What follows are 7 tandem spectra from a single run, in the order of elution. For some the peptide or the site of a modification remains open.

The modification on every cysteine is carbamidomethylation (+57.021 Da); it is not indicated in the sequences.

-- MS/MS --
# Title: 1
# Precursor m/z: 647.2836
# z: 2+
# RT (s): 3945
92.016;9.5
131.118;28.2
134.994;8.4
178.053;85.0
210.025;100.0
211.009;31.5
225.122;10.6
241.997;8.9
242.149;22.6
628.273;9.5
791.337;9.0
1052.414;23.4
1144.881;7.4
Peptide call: IQTCYFCSSK - high
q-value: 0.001; Measured neutral mass: 1292.553 Da
Fragment ions: 225.122 b2-NH3, 242.149 b2, 628.273 y5, 791.337 y6, 1052.414 y8

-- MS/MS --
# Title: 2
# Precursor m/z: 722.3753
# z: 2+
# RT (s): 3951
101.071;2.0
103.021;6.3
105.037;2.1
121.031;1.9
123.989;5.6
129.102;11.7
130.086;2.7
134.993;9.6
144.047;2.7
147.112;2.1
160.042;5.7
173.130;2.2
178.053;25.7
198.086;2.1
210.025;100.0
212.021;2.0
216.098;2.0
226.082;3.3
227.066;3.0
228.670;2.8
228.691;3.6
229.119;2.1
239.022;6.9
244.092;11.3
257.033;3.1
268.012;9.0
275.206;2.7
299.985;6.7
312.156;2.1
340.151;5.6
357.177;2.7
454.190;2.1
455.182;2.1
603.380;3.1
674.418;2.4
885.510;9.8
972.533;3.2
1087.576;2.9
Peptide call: QDIDSPNAGATVKK - very high
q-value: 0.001; Measured neutral mass: 1442.736 Da
Fragment ions: 101.071 a1, 129.102 y1-H2O, 130.086 y1-NH3, 147.112 y1, 216.098 a2, 226.082 b2-H2O, 227.066 b2-NH3, 244.092 b2, 275.206 y2, 340.151 b3-NH3, 357.177 b3, 454.190 b4-H2O, 603.380 y6, 674.418 y7, 885.510 y9, 972.533 y10, 1087.576 y11

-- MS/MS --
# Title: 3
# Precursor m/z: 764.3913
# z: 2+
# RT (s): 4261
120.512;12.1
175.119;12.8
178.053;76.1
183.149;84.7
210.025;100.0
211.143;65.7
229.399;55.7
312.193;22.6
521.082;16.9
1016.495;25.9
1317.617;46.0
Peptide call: PLTAESAAQQIQDR - high
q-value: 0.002; Measured neutral mass: 1526.768 Da
Fragment ions: 175.119 y1, 183.149 a2, 211.143 b2, 312.193 b3, 1016.495 y9, 1317.617 y12

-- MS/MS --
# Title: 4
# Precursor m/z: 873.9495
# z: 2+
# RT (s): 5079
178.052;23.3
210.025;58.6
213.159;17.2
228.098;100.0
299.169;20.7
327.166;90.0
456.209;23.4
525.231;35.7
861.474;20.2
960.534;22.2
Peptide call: [Acetyl]-ANVESMIVEEKTQVK - high
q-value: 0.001; Measured neutral mass: 1745.884 Da
Fragment ions: 213.159 internal IV, 228.098 b2, 299.169 a3, 327.166 b3, 456.209 b4, 525.231 b5-H2O, 861.474 y7, 960.534 y8

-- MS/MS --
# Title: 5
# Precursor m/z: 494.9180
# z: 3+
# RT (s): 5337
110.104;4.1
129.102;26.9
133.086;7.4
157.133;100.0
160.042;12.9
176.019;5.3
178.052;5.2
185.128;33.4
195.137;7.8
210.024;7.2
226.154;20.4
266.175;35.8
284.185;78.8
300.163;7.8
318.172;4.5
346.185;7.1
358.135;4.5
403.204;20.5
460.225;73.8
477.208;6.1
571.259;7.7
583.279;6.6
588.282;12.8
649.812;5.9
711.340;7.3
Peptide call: ALPKQNDQQGGGGGR - high
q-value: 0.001; Measured neutral mass: 1481.732 Da
Fragment ions: 157.133 a2, 185.128 b2, 226.154 internal PK, 346.185 y4, 358.135 internal QND, 403.204 y5, 460.225 y6, 571.259 y7-NH3, 583.279 internal PKQND, 588.282 y7, 649.812 y13 2+, 711.340 internal PKQNDQ

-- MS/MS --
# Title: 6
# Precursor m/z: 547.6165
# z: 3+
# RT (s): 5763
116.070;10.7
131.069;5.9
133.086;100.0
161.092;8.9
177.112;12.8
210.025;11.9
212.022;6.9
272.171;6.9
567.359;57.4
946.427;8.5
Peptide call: STASREDQAQPVVPR - low
Measured neutral mass: 1639.828 Da
Fragment ions: 161.092 a2, 272.171 y2, 567.359 y5, 946.427 b9

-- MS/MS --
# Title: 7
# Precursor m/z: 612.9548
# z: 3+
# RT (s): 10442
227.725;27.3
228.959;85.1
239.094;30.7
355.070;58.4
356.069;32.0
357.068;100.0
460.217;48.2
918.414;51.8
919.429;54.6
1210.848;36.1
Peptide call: ATTGSSAPASSATASSATPVD - low
Measured neutral mass: 1835.843 Da
Fragment ions: 918.414 b11, 919.429 y10

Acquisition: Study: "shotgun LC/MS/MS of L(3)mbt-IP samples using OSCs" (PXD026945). Sample: Drosophila melanogaster. Anti-L(3)mbt immunoprecipitation from nuclear extracts with cross-linked beads, TCA/acetone precipitation, PTS-buffer tryptic digestion, C18 desalting; nanoLC C18 (150 min gradient), Q Exactive Plus positive mode, top-10 DDA HCD. The sample: strain: ovarian somatic cells (OSC); material: nuclear extract; medium: Shields and Sang M3 insect medium with fly extract and FBS; extract: anti-L(3)mbt immunoprecipitate. Digestion: trypsin. Note that the data were acquired on Q Exactive Plus with HCD fragmentation.